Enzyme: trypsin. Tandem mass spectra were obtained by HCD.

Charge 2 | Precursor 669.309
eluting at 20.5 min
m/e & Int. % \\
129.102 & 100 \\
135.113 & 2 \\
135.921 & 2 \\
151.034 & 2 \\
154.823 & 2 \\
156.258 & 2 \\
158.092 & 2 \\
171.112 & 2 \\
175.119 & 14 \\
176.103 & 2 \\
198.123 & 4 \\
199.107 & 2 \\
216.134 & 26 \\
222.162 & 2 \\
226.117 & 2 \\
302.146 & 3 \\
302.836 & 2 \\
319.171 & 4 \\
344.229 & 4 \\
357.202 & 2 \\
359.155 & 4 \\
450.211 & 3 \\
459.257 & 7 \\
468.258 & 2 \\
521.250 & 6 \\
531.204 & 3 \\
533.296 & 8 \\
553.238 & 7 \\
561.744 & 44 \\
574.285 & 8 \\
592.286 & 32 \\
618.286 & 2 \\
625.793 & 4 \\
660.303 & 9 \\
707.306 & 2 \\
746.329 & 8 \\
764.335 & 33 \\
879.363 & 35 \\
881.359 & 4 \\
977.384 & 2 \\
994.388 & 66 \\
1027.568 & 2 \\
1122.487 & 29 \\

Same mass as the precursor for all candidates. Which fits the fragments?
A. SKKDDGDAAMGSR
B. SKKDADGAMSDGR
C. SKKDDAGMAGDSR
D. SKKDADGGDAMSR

A
Per candidate, the matched b and y ions number 16 for A, 9 for B, 11 for C and 9 for D.

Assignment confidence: high
Fragment annotation: 175.12 -> y1 | 319.17 -> y3 | 450.21 -> y4 | 521.25 -> y5 | 592.29 -> y6 | 764.34 -> y8 | 879.36 -> y9 | 994.39 -> y10 | 1122.49 -> y11 | 561.74 -> y11(2+) | 625.79 -> y12(2+) | 216.13 -> b2 | 344.23 -> b3 | 459.26 -> b4 | 574.29 -> b5 | 746.33 -> b7 | 158.09 -> y1-17 | 302.15 -> y3-17 | 198.12 -> b2-18 | 199.11 -> b2-17 | 660.30 -> precursor-18(2+) | 359.16 -> int(KDD)